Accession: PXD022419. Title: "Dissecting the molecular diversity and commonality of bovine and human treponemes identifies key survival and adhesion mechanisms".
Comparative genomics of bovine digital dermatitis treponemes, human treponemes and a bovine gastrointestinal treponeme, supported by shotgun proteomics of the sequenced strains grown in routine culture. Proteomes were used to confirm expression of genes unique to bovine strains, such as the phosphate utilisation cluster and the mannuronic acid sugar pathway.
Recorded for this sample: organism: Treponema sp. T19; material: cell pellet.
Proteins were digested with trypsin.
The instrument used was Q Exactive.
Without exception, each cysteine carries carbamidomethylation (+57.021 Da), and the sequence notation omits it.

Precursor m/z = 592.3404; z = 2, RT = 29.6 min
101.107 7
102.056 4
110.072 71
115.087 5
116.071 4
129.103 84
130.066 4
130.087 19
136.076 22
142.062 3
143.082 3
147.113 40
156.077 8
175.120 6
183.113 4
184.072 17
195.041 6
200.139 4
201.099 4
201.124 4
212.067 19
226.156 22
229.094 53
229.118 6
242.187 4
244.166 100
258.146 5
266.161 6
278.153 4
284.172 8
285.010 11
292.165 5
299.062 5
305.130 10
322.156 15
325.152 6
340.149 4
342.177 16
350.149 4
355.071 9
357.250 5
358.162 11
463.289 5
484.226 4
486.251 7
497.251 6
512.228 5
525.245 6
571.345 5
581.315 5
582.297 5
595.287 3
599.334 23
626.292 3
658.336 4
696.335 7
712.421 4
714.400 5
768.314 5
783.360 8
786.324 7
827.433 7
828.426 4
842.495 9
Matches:
#1 NNIKEVEIPK: 99%
Modified residues: none
Formula: C52H90N14O17
Mass error: +4.6 ppm
Bonds covered: 6 of 9
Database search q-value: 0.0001
Annotated peaks:
  101.107 Imm-K
  102.056 Imm-E
  129.103 y1-H2O
  130.087 y1-NH3
  147.113 y1
  201.099 a2
  212.067 b2-NH3
  226.156 y2-H2O
  229.094 b2
  244.166 y2
  325.152 b3-NH3
  340.149 int. EVE-H2O
  342.177 b3
  357.250 y3
  358.162 int. EVE
  581.315 b5-H2O
  582.297 b5-NH3
  714.400 y6
  827.433 b7
  842.495 y7